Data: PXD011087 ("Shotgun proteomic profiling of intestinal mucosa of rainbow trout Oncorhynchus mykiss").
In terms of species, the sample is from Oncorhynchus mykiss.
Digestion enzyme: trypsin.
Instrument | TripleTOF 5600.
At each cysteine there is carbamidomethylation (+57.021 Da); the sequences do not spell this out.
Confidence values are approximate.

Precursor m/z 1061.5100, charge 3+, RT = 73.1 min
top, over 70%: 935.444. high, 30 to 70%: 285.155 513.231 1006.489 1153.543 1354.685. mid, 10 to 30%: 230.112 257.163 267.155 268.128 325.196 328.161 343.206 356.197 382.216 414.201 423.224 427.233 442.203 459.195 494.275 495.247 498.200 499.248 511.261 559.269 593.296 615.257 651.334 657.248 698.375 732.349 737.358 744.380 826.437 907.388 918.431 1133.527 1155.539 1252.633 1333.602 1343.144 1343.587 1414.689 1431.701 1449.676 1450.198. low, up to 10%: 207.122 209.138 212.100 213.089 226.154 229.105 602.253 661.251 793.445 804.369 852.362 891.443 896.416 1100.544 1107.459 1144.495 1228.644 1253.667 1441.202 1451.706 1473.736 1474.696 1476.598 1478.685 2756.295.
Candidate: NAVAAAGLTQMLESDGHYTVFAPTNEAFEK (very likely)
Error: +1.7 ppm
Matched intensity: 42%
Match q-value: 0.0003
Measured neutral mass: 3181.508 Da
Order taken from the database: N1-V3, G7-T19, P23-T24, N25-A27, F28-K30
Peak annotations:
257.163 → a3
268.128 → b3-17
285.155 → b3
356.197 → b4
423.224 → y3
427.233 → b5
513.231 → internal PTNEA
651.334 → b8-17
737.358 → y6
918.431 → y8-17
935.444 → y8
1006.489 → y9
1153.543 → y10
1252.633 → y11
1343.144 → y24(2+)
1449.676 → y27(2+)
2756.295 → y25